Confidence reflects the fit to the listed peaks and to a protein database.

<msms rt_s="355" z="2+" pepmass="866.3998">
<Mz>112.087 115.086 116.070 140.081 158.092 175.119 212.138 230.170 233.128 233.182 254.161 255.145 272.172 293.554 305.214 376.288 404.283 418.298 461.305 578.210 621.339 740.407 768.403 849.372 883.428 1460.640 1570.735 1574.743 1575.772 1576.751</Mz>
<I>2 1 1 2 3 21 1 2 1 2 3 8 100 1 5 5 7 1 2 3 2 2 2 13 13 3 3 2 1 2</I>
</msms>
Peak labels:
y1 +R: 175.119
y2 +P: 272.172
y7: 849.372
b1 +(tmtpro)-V: 404.283
b2 +G: 461.305
b3 +C(cam): 621.339
b4 +F: 768.403
b5 +D: 883.428
b10: 1460.640
y1-NH3: 158.092
y2-H2O: 254.161
y2-NH3: 255.145
a1: 376.288
a4: 740.407
int PYSDD: 578.210
imm(R-NH3): 112.087
whole tag: 305.214
Interpretation: (tmtpro)-VGC(cam)FDPYSDDPR - very strong, 99%
Calculated monoisotopic mass: 1730.7895 Da | Intensity explained: 90% | Backbone bonds with an ion: 7 of 11 | Neutral mass: 1730.785 Da

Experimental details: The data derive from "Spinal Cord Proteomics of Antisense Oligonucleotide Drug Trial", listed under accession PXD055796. This sample is of Homo sapiens origin. Sample conditions: run type: fraction series; material: spinal cord tissue; extract: high-pH reversed-phase peptide fraction; fraction: 54. Digestion enzyme: trypsin. Spectra from Orbitrap Astral, fragmentation method HCD.